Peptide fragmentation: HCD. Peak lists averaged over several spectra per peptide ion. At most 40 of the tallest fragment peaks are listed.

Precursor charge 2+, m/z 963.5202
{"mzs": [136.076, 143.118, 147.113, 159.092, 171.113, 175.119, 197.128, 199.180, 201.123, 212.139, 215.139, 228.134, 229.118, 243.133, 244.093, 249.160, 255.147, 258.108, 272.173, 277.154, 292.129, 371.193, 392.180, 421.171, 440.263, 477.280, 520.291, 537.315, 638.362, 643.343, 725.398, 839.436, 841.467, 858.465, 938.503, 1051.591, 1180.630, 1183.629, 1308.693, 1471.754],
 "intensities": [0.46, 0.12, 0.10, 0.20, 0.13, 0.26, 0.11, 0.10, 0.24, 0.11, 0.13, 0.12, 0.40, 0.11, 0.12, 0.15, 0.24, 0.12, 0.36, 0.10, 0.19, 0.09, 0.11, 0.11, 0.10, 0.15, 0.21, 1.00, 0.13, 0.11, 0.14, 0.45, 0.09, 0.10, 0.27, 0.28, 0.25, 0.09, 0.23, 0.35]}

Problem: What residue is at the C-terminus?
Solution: Arginine, written R.

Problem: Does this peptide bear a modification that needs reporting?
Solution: No modifications to list.

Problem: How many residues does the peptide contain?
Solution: Peptide length = 17 residues.

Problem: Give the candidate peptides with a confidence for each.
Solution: LDIIYQELVNSTPPAPR
Probability correct: 0.99
Could also be: n/a

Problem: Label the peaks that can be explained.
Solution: y1 = 175.119 | y2 = 272.173 | y4 = 440.263 | y5 = 537.315 | y6 = 638.362 | y7 = 725.398 | y8 = 839.436 | y9 = 938.503 | y10 = 1051.591 | y11 = 1180.630 | y12 = 1308.693 | y13 = 1471.754 | b2 = 229.118 | y2-NH3 = 255.147 | y5-NH3 = 520.291 | b10-H2O = 1183.629 | a2 = 201.123 | internal-EL-CO = 215.139 | internal-EL = 243.133 | internal-IY-CO = 249.160 | internal-QE = 258.108 | internal-IY = 277.154 | internal-YQ = 292.129 | internal-QEL = 371.193 | internal-YQE = 421.171 | Y immonium = 136.076

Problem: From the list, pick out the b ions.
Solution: b2.

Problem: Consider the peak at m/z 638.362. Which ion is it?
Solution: mz=638.362; ion=y6; description=the last 6 residues (TPPAPR), charge 1+